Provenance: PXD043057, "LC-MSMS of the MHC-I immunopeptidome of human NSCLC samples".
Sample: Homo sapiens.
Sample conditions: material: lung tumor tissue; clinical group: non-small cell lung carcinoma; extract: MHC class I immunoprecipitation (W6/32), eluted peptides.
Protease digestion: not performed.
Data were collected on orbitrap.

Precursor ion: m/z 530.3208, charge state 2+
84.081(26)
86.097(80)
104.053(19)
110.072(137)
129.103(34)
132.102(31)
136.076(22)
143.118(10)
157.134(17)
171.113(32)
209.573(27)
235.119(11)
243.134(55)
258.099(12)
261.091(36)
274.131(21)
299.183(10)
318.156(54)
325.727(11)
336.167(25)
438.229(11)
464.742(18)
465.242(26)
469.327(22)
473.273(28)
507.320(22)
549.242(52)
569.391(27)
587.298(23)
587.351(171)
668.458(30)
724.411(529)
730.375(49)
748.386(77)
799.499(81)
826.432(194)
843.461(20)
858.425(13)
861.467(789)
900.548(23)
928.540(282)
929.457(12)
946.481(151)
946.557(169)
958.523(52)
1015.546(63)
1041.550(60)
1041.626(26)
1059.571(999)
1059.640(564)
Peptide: GVRKKVMEL (good)
Molecular formula: C46H86N14O12S; Monoisotopic mass: 1058.6270 Da; Bonds covered: 4 of 8; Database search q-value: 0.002; Source protein: Proteasome adapter and scaffold protein ECM29 (ECPAS, Q5VYK3); Location: 53-61; Protein's organism: Homo sapiens; Neutral mass: 1058.627 Da; Order not fixed by the main ion series: G1-K5
Peak assignments: Imm-K-17 at 84.081, Imm-L/I at 86.097, Imm-M at 104.053, a2 at 129.103, y1 at 132.102, y2-18 at 243.134, b6-18^2 at 325.727, b5 at 569.391, b6 at 668.458, b7 at 799.499, a8 at 900.548, b8 at 928.540, precursor at 1059.640